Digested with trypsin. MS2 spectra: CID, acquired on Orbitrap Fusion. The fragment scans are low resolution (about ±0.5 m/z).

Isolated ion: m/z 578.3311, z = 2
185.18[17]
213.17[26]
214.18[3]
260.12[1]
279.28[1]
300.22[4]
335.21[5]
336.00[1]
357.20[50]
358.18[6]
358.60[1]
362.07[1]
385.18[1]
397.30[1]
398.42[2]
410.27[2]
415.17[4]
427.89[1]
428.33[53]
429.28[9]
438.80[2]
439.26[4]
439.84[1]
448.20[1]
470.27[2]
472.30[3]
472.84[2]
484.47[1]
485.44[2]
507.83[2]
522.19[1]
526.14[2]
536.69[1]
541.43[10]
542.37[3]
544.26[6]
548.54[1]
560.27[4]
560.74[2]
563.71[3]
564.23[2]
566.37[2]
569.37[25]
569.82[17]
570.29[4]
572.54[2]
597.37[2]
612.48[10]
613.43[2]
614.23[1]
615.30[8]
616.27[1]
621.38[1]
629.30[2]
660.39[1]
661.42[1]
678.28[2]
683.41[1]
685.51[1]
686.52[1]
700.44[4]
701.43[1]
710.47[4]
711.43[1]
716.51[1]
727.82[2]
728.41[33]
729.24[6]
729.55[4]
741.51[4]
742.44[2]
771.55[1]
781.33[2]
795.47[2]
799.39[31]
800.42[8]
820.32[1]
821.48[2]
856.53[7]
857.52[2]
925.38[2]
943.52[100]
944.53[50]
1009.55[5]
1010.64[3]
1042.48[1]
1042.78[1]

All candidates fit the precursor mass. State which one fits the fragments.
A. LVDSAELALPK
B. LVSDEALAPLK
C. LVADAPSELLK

Best fit: B

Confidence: near certain
Interpreted peaks:
a2: 185.18
b2: 213.17
b3: 300.22
y3: 357.20
y3 13C: 358.18
b4: 415.17
y4: 428.33
y4 13C: 429.28
y9++: 472.30
y5: 541.43
y5 13C: 542.37
b5: 544.26
parent-H2O++: 569.37
b6-H2O: 597.37
y6: 612.48
y6 13C: 613.43
b6: 615.30
b6 13C: 616.27
a7: 700.44
b7-H2O: 710.47
b7-H2O 13C: 711.43
b7: 728.41
b7 13C: 729.24
y7: 741.51
y7 13C: 742.44
b8-H2O: 781.33
b8: 799.39
b8 13C: 800.42
y8: 856.53
y8 13C: 857.52
y9: 943.52
y9 13C: 944.53
b10: 1009.55
b10 13C: 1010.64